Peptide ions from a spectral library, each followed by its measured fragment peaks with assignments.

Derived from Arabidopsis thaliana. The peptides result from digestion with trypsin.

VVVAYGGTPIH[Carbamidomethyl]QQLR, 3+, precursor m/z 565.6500
(167.093, 61),
(171.113, 131) [internal-VA],
(171.149, 623) [a(2)],
(175.119, 229) [y(1)],
(199.144, 639) [b(2)],
(207.113, 60) [internal-AY-CO],
(217.098, 55),
(235.108, 999) [internal-AY],
(263.103, 335),
(273.119, 63),
(288.202, 68) [y(2)],
(298.214, 136) [b(3)],
(332.124, 91),
(345.226, 395),
(350.136, 115),
(369.705, 111) [y(5)²⁺],
(390.727, 63),
(416.262, 71) [y(3)],
(425.733, 94),
(427.695, 81),
(434.245, 591),
(442.231, 55),
(443.234, 62),
(446.168, 96),
(465.254, 55),
(474.774, 467) [y(7)²⁺],
(477.234, 63),
(482.285, 600),
(498.772, 76),
(499.262, 67),
(503.273, 52),
(507.780, 296),
(512.769, 76),
(513.266, 148),
(518.190, 52),
(529.928, 83),
(535.215, 221),
(544.323, 147) [y(4)],
(548.277, 53),
(553.810, 90) [y(9)²⁺],
(556.291, 193),
(556.782, 393),
(573.318, 104) [y(10)-H2O²⁺],
(582.320, 533) [y(10)²⁺],
(595.370, 432),
(607.322, 65),
(655.338, 72) [y(11)-NH3²⁺],
(663.852, 864) [y(11)²⁺],
(666.408, 352),
(690.365, 117) [y(12)-H2O²⁺],
(699.373, 545) [y(12)²⁺],
(721.354, 59),
(738.402, 249) [y(5)],
(748.908, 545) [y(13)²⁺],
(780.450, 324),
(785.360, 96),
(845.448, 56),
(850.452, 98),
(851.481, 53) [y(6)],
(867.484, 875),
(948.544, 593) [y(7)],
(959.531, 64),
(1106.611, 68) [y(9)],
(1163.637, 125) [y(10)]
Conf.: 90%

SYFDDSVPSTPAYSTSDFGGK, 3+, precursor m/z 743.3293
(147.112, 135) [y(1)],
(159.076, 138),
(159.091, 229),
(167.080, 171),
(167.094, 133),
(169.096, 352),
(175.118, 466),
(187.089, 173),
(189.086, 159),
(197.126, 107),
(200.138, 280),
(216.096, 179),
(223.107, 757) [a(2)],
(228.134, 157),
(228.170, 143),
(242.186, 179),
(251.101, 340) [b(2)],
(261.155, 224) [y(3)],
(268.128, 335) [internal-PST-H2O],
(286.138, 120) [internal-PST],
(300.082, 156),
(341.192, 180),
(378.127, 202) [internal-FDD],
(408.224, 233) [y(4)],
(447.150, 162),
(523.249, 119) [y(5)],
(565.260, 329) [y(11)²⁺],
(579.341, 146),
(607.293, 142),
(609.790, 125),
(610.283, 232) [y(6)],
(616.277, 132),
(663.342, 166),
(697.387, 138),
(707.827, 242) [y(14)²⁺],
(711.338, 328) [y(7)],
(715.240, 105),
(722.297, 119),
(727.339, 121),
(728.397, 147),
(798.361, 660) [y(8)],
(814.328, 125) [b(7)],
(833.437, 214),
(842.486, 125),
(849.933, 177),
(852.408, 171),
(858.442, 635),
(895.476, 159),
(906.464, 202),
(914.982, 999),
(942.419, 106),
(955.480, 125),
(958.451, 112),
(961.420, 596) [y(9)],
(971.534, 157),
(972.010, 150),
(1000.036, 448),
(1032.460, 281) [y(10)],
(1043.557, 126),
(1106.558, 127),
(1129.509, 660) [y(11)],
(1201.531, 121),
(1229.651, 182),
(1230.601, 200)
Conf.: 99%

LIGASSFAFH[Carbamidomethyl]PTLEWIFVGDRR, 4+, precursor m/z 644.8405
(159.092, 44) [immonium W],
(166.113, 161) [y(2)²⁺],
(167.093, 119),
(175.119, 112) [y(1)],
(199.180, 612) [a(2)],
(216.099, 29) [internal-GAS],
(227.175, 158) [b(2)],
(284.197, 62) [b(3)],
(285.120, 42),
(331.220, 86) [y(2)],
(342.156, 40) [internal-FH[Carbamidomethyl]],
(507.758, 26),
(508.251, 43),
(524.789, 42) [y(8)²⁺],
(561.625, 39) [y(13)³⁺],
(581.295, 51),
(584.284, 28),
(610.651, 31) [y(14)³⁺],
(610.988, 38) [y(14)³⁺ 13C],
(619.314, 38),
(634.333, 74) [y(15)³⁺],
(667.342, 27),
(683.355, 47) [y(16)³⁺],
(712.355, 152),
(712.702, 133),
(713.347, 44),
(730.361, 33),
(732.378, 36) [y(6)-NH3],
(736.392, 26) [y(12)-NH3²⁺],
(741.375, 182) [y(18)³⁺],
(741.710, 288) [y(18)³⁺ 13C],
(744.379, 35),
(744.901, 472) [y(12)²⁺],
(765.056, 59) [y(19)³⁺],
(765.386, 139) [y(19)³⁺ 13C],
(766.045, 32),
(772.376, 37),
(772.722, 32),
(778.059, 26),
(778.398, 70),
(781.399, 26),
(784.062, 568) [y(20)³⁺],
(784.397, 999) [y(20)³⁺ 13C],
(811.409, 78),
(821.755, 43) [y(21)³⁺],
(822.091, 89) [y(21)³⁺ 13C],
(825.430, 26),
(832.940, 26) [y(13)-H2O²⁺],
(833.432, 38) [y(13)-NH3²⁺],
(834.411, 39),
(841.940, 177) [y(13)²⁺],
(842.442, 201) [y(13)²⁺ 13C],
(862.387, 62),
(863.379, 31),
(915.473, 207) [y(14)²⁺],
(950.995, 164) [y(15)²⁺],
(951.493, 211) [y(15)²⁺ 13C],
(1024.526, 83) [y(16)²⁺],
(1025.026, 136) [y(16)²⁺ 13C],
(1068.038, 41) [y(17)²⁺],
(1068.542, 94) [y(17)²⁺ 13C],
(1111.557, 40) [y(18)²⁺],
(1175.581, 25) [y(20)²⁺],
(1488.815, 29)
Conf.: 90%